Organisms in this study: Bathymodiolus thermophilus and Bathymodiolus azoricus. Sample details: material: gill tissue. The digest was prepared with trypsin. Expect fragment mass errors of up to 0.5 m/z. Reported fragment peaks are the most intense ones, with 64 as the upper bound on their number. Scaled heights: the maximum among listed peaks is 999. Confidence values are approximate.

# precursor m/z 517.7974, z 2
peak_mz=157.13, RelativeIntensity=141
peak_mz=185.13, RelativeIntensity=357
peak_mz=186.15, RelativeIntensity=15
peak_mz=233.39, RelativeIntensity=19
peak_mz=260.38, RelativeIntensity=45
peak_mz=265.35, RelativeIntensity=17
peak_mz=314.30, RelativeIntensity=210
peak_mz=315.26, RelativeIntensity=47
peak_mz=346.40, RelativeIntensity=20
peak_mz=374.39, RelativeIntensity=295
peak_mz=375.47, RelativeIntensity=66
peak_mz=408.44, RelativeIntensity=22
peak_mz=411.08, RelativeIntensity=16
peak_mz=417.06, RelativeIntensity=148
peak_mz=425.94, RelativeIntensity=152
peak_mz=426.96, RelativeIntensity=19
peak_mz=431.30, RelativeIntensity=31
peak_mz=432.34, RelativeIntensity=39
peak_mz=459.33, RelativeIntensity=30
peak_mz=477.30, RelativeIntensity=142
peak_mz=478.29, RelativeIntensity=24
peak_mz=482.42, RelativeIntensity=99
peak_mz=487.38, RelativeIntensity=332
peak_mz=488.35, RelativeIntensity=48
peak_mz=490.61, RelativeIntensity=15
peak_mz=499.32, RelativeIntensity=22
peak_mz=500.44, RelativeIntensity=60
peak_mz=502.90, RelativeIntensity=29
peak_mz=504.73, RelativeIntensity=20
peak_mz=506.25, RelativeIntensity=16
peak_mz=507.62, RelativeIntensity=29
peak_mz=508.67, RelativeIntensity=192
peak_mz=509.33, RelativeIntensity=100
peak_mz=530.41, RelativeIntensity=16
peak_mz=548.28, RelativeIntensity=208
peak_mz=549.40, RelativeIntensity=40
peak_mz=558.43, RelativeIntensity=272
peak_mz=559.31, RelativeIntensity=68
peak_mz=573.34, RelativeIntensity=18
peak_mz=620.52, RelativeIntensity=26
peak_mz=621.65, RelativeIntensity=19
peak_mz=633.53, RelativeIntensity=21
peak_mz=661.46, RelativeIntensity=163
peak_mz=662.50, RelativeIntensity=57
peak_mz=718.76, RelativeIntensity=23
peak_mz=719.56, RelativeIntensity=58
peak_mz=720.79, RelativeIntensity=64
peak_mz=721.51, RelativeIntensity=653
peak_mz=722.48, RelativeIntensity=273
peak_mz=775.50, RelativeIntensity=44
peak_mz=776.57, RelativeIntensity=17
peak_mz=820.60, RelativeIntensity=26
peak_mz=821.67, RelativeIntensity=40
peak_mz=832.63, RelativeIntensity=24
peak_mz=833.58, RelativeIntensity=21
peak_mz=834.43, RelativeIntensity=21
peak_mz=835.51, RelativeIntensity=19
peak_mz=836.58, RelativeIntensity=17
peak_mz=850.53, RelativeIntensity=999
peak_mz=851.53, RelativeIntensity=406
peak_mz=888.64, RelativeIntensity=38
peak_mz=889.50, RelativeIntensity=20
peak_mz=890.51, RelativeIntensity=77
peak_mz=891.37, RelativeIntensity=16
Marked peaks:
260.38 → y2 +LK
374.39 → y3 +N
487.38 → y4 +I
558.43 → y5 +A
721.51 → y6 +Y
850.53 → y7 +E
425.94 → y7^2
482.42 → y8^2 +L
185.13 → b2 +AL
314.30 → b3 +E
477.30 → b4 +Y
548.28 → b5 +A
661.46 → b6 +I
775.50 → b7 +N
888.64 → b8 +L
459.33 → b4-H2O
157.13 → a2
508.67 → prec-H2O^2
375.47 → y3+i
478.29 → b4+i
488.35 → y4+i
549.40 → b5+i
559.31 → y5+i
662.50 → b6+i
722.48 → y6+i
776.57 → b7+i
851.53 → y7+i
889.50 → b8+i
Best hit: ALEYAINLK
Probability correct: 99%
Alternative assignments: none close
Chemical formula: C48H79N11O14
Calculated mass: 1033.5808 Da
Bonds covered: 8 of 8
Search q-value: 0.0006
Residues the ladder does not order: none